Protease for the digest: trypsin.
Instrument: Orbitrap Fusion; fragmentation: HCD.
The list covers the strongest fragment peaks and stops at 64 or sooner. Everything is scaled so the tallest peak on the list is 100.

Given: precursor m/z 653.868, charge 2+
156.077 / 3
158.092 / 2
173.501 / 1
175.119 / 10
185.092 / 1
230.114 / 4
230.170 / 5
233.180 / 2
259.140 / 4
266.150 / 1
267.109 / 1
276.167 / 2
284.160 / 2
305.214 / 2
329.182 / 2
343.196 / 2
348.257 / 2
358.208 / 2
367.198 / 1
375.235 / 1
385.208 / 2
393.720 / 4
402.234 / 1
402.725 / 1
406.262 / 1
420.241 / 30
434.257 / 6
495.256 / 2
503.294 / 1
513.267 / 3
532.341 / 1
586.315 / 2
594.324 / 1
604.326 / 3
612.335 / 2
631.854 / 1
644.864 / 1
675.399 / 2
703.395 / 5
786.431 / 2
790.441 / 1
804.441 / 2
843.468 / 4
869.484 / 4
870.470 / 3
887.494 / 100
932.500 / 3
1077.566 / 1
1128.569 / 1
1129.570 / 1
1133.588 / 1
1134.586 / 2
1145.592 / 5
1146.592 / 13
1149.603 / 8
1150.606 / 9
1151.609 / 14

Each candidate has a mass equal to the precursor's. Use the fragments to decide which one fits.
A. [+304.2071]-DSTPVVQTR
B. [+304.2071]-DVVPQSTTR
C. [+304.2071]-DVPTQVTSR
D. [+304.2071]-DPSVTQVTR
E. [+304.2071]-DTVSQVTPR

It's D: [+304.2071]-DPSVTQVTR.

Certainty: very strong, 99%
Fragment assignments: 158.092 (y1-NH3), 175.119 (y1), 185.092 (internal PS), 230.114 (internal TQ), 259.140 (y2-NH3), 266.150 (internal PSV-H2O), 276.167 (y2), 284.160 (internal PSV), 305.214 (intact tag), 329.182 (internal VTQ), 358.208 (y3-NH3), 375.235 (y3), 385.208 (internal PSVT), 420.241 (b1), 503.294 (y4), 513.267 (internal PSVTQ), 586.315 (b3-H2O), 604.326 (b3), 612.335 (internal PSVTQV), 644.864 (parent-H2O²⁺), 675.399 (a4), 703.395 (b4), 786.431 (b5-H2O), 790.441 (y7), 804.441 (b5), 869.484 (y8-H2O), 870.470 (y8-NH3), 887.494 (y8), 932.500 (b6)